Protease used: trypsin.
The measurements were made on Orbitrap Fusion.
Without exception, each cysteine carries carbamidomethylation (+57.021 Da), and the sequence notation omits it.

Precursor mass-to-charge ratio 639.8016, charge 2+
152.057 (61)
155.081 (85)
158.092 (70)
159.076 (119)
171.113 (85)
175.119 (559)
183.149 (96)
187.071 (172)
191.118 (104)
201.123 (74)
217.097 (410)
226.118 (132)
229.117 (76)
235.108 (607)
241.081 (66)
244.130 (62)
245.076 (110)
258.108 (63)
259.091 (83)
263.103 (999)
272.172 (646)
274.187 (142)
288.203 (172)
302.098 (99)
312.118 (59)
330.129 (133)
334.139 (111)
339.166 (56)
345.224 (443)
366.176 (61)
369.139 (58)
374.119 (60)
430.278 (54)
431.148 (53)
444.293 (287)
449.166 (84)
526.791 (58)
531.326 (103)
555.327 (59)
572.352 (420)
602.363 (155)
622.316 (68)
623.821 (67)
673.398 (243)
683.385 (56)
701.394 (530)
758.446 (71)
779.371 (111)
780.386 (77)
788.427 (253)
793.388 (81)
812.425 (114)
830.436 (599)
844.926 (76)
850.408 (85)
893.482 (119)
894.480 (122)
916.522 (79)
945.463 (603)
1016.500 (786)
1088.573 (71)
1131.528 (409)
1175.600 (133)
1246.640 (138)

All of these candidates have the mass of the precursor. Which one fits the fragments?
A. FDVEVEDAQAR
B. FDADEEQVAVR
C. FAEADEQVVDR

Candidate B: FDADEEQVAVR.

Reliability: confident
Assignments:
158.092: y1-NH3
159.076: int. DA-CO
171.113: int. VA
175.119: y1
187.071: int. DA
235.108: a2
241.081: int. EE-H2O
245.076: int. DE
258.108: int. EQ
259.091: int. EE
263.103: b2
274.187: y2
302.098: int. DAD
334.139: b3
345.224: y3
374.119: int. DEE
444.293: y4
449.166: b4
555.327: y5-NH3
572.352: y5
683.385: y6-H2O
701.394: y6
812.425: y7-H2O
830.436: y7
945.463: y8
1016.500: y9
1131.528: y10